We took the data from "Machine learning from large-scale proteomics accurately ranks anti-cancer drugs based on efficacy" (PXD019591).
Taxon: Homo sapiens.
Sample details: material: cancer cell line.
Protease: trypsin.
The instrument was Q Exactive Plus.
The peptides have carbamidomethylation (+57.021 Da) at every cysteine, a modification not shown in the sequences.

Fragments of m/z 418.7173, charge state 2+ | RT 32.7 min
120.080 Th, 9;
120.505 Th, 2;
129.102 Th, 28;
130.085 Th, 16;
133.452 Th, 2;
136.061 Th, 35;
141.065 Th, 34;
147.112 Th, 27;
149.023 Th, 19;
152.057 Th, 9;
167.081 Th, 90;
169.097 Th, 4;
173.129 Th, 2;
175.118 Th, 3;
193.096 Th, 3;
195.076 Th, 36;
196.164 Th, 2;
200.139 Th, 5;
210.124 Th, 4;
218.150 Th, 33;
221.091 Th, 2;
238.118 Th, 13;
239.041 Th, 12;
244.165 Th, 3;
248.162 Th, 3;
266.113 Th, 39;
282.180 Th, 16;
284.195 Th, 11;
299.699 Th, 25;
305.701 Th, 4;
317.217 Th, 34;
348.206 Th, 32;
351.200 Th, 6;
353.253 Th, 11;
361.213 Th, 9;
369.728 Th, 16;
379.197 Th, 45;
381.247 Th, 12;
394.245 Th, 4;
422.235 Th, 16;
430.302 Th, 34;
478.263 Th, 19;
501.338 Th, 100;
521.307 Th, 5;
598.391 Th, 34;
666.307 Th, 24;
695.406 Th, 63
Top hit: AS[Phospho]PALVAK
Probability: 99%
Modified residues: phosphorylation on S2
Chemical formula: C34H62N9O13P
Matched intensity: 50%
Cleavages seen: 6 of 7
Labelled peaks: 129.102 y1-H2O, 130.085 y1-NH3, 141.065 b2-H3PO4, 147.112 y1, 169.097 internal-PA, 200.139 y2-H2O, 218.150 y2, 238.118 b3-H3PO4, 239.041 b2, 282.180 internal-PAL, 284.195 internal-ALV, 299.699 y6^2, 317.217 y3, 369.728 parent-H3PO4^2, 381.247 internal-PALV, 422.235 b5-H3PO4, 430.302 y4, 501.338 y5, 521.307 b6-H3PO4, 598.391 y6